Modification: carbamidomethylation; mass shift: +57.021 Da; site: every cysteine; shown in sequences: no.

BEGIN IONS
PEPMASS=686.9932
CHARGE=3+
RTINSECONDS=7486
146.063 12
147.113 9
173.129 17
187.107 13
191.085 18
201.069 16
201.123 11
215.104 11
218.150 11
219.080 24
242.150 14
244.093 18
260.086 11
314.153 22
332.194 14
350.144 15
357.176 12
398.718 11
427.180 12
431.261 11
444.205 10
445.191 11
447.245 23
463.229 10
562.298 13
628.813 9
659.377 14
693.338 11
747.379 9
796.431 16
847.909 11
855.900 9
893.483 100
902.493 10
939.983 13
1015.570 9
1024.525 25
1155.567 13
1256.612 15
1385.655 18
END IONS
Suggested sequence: MSLQDVETMMPHDLVNAK
Conf.: 99%
Modifications: none
Mass error: -0.3 ppm
Intensity explained: 82%
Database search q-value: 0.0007
Protein: DNA-directed RNA polymerase subunit beta (rpoB, Q6MJ09)
Species: Bdellovibrio bacteriovorus
Peak identities: 147.11: y(1); 187.11: internal DV-CO; 191.09: a(2); 201.07: b(2)-H2O; 201.12: y(2)-NH3; 215.10: internal DV; 218.15: y(2); 219.08: b(2); 242.15: internal LQ; 244.09: internal QD; 314.15: b(3)-H2O; 332.19: y(3); 350.14: internal PHD; 357.18: internal LQD; 398.72: y(7)(2+); 431.26: y(4); 445.19: internal DVET; 447.25: y(8)(2+); 463.23: internal PHDL; 562.30: internal PHDLV; 628.81: y(11)(2+); 659.38: y(6); 693.34: y(12)(2+); 796.43: y(7); 855.90: y(15)-NH3(2+); 893.48: y(8); 1024.53: y(9); 1155.57: y(10); 1256.61: y(11); 1385.66: y(12)

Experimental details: Conditions of this sample: organism: Bdellovibrio bacteriovorus; material: cells; extract: whole cell extract; method: Q Exactive, HCD, 120 min gradient. Digestion: trypsin. The spectra were recorded with HCD fragmentation.